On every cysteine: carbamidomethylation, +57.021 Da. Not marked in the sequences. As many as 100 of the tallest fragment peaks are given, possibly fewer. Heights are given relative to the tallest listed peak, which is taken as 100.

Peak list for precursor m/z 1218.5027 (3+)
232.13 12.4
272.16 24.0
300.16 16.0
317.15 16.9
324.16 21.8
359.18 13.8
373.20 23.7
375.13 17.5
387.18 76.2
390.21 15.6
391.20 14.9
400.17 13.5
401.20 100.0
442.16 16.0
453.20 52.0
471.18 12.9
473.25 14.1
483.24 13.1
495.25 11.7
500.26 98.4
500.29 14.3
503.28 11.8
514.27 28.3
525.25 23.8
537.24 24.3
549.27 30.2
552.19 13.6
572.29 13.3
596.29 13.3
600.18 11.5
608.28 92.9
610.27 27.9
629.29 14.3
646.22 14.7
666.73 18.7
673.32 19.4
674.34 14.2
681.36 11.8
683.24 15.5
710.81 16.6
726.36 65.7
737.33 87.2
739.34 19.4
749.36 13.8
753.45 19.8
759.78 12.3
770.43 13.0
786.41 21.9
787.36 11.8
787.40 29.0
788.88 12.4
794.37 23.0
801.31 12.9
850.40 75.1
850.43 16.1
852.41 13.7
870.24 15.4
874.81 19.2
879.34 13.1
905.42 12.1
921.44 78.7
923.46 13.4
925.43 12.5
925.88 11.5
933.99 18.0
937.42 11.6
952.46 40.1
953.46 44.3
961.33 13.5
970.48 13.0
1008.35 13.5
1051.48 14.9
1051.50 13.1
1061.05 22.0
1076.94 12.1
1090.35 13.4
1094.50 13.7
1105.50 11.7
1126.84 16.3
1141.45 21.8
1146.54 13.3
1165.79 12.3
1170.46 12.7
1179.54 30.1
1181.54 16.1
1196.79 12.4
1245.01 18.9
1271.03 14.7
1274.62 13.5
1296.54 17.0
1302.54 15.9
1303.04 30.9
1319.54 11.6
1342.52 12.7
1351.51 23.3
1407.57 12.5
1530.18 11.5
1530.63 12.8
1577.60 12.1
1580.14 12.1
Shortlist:
#1 VTDALPEPEPPGAMAAS(ph)EDEEEEEEALEAM(ox)QSR (prob. 90%)
PTMs: phosphorylation on S17 and oxidation on M30
Theoretical neutral mass: 3652.4958 Da
Bonds covered: 13 of 32
Taxon: Homo sapiens
Stretches of unproven order: V1-A4, P6-E7, P8-E9, G12-A13, M14-E23, Q31-R33
Annotated peaks:
390.21: y(3)
537.24: y(4)
608.28: y(5)
737.33: y(6)
850.40: y(7)
921.44: y(8)
1179.54: y(10)
1351.51: y(24)^2+
1577.60: y(28)^2+
387.18: b(4)
500.26: b(5)
726.36: b(7)
952.46: b(9)
1146.54: b(11)
1274.62: b(13)
786.41: y(7)-CH4SO
1141.45: y(20)-H3PO4^2+
1302.54: y(24)-H3PO4^2+
1342.52: y(24)-H2O^2+
401.20: int(TDAL)
453.20: int(PEPE)
525.25: int(PPGAMA)
953.46: b(9) iso1
1303.04: y(24)-H3PO4^2+ iso1

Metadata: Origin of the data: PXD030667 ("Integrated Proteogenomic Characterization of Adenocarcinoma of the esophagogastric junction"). Species of origin: Homo sapiens. Proteins were cut into peptides with trypsin. Spectrometer: autoflex.